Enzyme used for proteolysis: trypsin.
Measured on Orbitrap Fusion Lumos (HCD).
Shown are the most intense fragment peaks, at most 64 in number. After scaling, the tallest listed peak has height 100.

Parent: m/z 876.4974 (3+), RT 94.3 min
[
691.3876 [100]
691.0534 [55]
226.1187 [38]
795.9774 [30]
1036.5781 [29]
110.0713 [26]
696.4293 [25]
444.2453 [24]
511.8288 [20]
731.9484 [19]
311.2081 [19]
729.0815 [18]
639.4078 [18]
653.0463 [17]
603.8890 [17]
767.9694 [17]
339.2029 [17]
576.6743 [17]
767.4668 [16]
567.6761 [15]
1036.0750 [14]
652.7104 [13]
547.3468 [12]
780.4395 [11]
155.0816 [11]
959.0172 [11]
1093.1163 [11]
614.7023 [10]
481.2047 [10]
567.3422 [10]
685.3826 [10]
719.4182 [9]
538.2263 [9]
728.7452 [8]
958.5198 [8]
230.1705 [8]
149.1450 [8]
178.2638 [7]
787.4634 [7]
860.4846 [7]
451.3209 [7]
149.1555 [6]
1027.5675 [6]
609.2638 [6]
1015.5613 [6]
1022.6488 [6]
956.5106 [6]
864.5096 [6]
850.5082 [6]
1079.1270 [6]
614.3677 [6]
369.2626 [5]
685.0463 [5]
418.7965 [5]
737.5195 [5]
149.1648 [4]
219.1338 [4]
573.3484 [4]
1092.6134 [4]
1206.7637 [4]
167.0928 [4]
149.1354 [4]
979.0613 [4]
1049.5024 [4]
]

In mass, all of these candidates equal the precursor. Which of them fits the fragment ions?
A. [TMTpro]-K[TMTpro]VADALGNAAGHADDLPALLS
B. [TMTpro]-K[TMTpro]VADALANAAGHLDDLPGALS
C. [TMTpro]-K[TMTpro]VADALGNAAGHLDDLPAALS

B

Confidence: 0.99
Marked peaks: 219.1338 is y2+ +LS; 444.2453 is y5+ +PGA; 737.5195 is b1+ +[TMTpro]-K[TMTpro]; 369.2626 is b1++; 418.7965 is b2++ +V; 1022.6488 is b4+ +AD; 511.8288 is b4++; 547.3468 is b5++ +A; 1206.7637 is b6+ +L; 603.8890 is b6++; 639.4078 is b7++ +A; 696.4293 is b8++ +N; 731.9484 is b9++ +A; 767.4668 is b10++ +A; 795.9774 is b11++ +G; 864.5096 is b12++ +H; 1036.0750 is b15++ +LDD; 1092.6134 is b16++ +L; 787.4634 is b11-NH3++; 1027.5675 is b15-NH3++; 226.1187 is int PGA; 339.2029 is int LPGA; 481.2047 is int HLDD; 110.0713 is Imm-H; 767.9694 is b10++ isotope; 1036.5781 is b15++ isotope; 1093.1163 is b16++ isotope